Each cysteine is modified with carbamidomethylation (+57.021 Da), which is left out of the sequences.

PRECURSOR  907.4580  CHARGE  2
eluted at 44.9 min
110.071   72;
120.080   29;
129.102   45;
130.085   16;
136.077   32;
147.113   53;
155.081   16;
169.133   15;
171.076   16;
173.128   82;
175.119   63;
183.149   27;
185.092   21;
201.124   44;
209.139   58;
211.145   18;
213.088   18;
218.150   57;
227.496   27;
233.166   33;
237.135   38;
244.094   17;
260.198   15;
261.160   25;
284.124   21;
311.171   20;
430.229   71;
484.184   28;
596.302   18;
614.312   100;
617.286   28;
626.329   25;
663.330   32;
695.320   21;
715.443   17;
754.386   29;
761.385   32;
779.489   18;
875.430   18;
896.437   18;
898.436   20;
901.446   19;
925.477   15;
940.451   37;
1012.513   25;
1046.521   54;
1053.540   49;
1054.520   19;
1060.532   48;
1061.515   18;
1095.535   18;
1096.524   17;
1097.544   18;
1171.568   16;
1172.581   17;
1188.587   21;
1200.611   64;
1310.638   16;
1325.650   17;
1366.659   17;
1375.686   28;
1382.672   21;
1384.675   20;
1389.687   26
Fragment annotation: 147.113 -> y1 +K | 218.150 -> y2 +A | 430.229 -> y4 +PD | 614.312 -> y6 +PS | 761.385 -> y7 +F | 1060.532 -> y10 +GEL | 1188.587 -> y11 +Q | 1325.650 -> y12 +H | 663.330 -> y12^2 | 261.160 -> b2 +FL | 626.329 -> b5 +LDH | 754.386 -> b6 +Q | 940.451 -> b8 +GE | 1053.540 -> b9 +L | 1200.611 -> b10 +F | 1384.675 -> b12 +PS | 129.102 -> y1-H2O | 130.085 -> y1-NH3 | 201.124 -> y2-NH3 | 596.302 -> y6-H2O | 1171.568 -> y11-NH3 | 233.166 -> a2 | 185.092 -> PS internal | 213.088 -> PD internal | 284.124 -> PDA internal | 110.071 -> imm H | 120.080 -> imm F | 1172.581 -> y11-NH3+i
Peptide: FLLDHQGELFPSPDAK
How sure: 0.99
Mods: none
Formula: C84H124N20O25
Error: -1.8 ppm
Explained intensity: 53%
Precursor neutral mass: 1812.901 Da

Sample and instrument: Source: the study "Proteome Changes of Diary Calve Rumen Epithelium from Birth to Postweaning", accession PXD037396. Source organism: Bos taurus. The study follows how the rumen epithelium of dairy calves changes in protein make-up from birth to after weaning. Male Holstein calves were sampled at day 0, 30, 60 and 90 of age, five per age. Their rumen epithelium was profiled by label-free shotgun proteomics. Experimental condition: strain: Holstein; material: rumen epithelium. Proteolysis: trypsin. Tandem mass spectra were obtained on Q Exactive HF by means of HCD fragmentation.